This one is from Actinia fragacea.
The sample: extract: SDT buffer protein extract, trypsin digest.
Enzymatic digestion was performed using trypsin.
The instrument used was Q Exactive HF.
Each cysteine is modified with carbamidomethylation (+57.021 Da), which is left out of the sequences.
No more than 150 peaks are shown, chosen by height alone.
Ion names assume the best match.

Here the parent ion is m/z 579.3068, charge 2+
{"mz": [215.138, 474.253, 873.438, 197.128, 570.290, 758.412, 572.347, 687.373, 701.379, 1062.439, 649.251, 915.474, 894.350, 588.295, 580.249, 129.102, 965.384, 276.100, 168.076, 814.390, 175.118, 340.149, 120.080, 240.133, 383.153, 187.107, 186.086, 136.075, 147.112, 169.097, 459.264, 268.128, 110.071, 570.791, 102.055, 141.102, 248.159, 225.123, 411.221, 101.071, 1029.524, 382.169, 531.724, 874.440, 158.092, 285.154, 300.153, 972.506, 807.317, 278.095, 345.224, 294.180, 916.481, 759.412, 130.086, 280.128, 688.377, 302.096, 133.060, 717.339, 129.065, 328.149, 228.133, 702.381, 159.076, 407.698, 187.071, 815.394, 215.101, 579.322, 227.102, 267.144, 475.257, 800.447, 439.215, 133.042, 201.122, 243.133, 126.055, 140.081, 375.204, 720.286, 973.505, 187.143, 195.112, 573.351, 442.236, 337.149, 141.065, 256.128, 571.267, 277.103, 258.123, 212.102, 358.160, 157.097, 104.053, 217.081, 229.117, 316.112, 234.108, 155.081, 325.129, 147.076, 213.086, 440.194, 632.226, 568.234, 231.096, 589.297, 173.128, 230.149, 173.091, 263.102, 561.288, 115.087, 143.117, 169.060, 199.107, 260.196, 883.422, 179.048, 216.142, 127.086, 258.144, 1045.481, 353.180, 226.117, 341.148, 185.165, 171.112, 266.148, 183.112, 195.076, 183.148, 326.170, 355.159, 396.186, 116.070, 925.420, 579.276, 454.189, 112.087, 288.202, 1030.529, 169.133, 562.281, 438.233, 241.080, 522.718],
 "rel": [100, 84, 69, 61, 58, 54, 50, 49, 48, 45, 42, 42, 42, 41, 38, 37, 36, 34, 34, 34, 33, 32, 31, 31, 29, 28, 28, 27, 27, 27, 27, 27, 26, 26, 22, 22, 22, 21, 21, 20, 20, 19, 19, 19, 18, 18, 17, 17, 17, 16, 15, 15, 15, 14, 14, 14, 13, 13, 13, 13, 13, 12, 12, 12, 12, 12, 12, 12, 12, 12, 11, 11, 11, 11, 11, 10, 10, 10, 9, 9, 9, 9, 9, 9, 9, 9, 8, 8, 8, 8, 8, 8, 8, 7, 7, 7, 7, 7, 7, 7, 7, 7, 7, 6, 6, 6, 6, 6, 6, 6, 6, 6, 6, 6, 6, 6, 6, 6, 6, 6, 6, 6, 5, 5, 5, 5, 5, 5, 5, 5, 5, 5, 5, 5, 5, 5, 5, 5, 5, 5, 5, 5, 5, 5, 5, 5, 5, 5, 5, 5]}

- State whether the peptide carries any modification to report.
  None.

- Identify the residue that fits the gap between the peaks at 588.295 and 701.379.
  The gap is 113.084, which matches leucine or isoleucine (L/I), residue mass 113.084.

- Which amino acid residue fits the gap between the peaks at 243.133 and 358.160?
  The gap is 115.027, which matches aspartate (D), residue mass 115.027.

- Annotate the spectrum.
  y1 +K: 147.112
y2 +T: 248.159
y4 +PE: 474.253
y5 +N: 588.295
y6 +I: 701.379
y7 +V: 800.447
y8 +D: 915.474
b2 +EI: 243.133
b3 +D: 358.160
y1-H2O: 129.102
y1-NH3: 130.086
y2-H2O: 230.149
y5-NH3: 571.267
b2-H2O: 225.123
b3-H2O: 340.149
b4-H2O: 439.215
a1: 102.055
a2: 215.138
int PET: 328.149
a2 isotope: 216.142
y4 isotope: 475.257
y5 isotope: 589.297
y6 isotope: 702.381
y8 isotope: 916.481

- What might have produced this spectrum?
  EIDVINPETK
Confidence in the match: 99%